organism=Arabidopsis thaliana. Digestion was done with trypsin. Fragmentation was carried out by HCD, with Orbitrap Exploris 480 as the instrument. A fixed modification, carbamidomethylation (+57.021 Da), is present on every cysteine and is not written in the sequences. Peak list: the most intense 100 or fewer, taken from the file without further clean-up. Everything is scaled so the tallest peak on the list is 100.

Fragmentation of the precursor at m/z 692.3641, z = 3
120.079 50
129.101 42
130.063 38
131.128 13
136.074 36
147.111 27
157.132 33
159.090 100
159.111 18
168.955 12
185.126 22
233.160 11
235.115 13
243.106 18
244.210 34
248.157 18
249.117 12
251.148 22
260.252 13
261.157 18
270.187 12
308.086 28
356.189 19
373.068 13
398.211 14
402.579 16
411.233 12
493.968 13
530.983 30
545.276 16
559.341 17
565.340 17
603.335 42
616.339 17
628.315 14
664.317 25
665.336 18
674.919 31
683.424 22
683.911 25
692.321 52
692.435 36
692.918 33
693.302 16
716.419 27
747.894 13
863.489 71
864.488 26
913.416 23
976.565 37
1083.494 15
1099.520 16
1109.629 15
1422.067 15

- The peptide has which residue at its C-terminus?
  K = lysine.

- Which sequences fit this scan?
  * IAPHVM[+15.9949]M[+15.9949]TWIFLNQITK: 0.99

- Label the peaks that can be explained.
  147.111  y1
248.157  y2
603.335  y5
716.419  y6
863.489  y7
976.565  y8
185.126  b2
665.336  b6
913.416  b8
129.101  y1-18
157.132  a2
233.160  IF-28 internal
235.115  PH internal
243.106  NQ internal
261.157  IF internal
356.189  LNQ internal
120.079  immonium F
159.090  immonium W
864.488  y7 iso1

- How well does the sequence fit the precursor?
  m/z (calc) = 692.3654; error = -1.9 ppm.

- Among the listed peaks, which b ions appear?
  b2, b6 and b8.

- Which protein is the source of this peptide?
  Mitochondrial dicarboxylate/tricarboxylate transporter DTC (DTC, Q9C5M0), residues 275 to 291; it is shared, with other genes numbering 2.

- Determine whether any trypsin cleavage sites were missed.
  Missed sites: 0.